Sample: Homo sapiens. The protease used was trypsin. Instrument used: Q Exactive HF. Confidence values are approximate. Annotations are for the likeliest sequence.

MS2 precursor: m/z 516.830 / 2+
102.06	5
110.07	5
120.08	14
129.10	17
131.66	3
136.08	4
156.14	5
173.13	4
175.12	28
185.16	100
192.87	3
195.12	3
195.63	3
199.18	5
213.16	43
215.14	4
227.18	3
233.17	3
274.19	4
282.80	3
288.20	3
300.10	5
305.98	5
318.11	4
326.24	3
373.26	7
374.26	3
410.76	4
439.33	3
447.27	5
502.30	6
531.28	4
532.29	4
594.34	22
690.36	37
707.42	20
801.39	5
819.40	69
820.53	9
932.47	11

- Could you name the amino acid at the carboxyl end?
  R, arginine.

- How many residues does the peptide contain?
  A total of 9 residues.

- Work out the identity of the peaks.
  y1 at 175.12 | y4 at 447.27 | y5 at 594.34 | y6 at 707.42 | y7 2+ at 410.76 | b2 at 213.16 | b3 at 326.24 | b4 at 439.33 | a2 at 185.16 | internal-LL-CO at 199.18 | internal-LL at 227.18 | immonium F at 120.08

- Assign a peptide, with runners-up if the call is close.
  LVLLFSGKR
P(correct): 98%

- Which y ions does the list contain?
  y1, y4, y5, y6 and y7.

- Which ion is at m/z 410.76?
  It is y7 2+ at m/z 410.76: the last 7 residues (LLFSGKR), charge 2+.

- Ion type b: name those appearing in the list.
  b2, b3 and b4.

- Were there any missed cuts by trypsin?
  Total missed: 1 (after K8).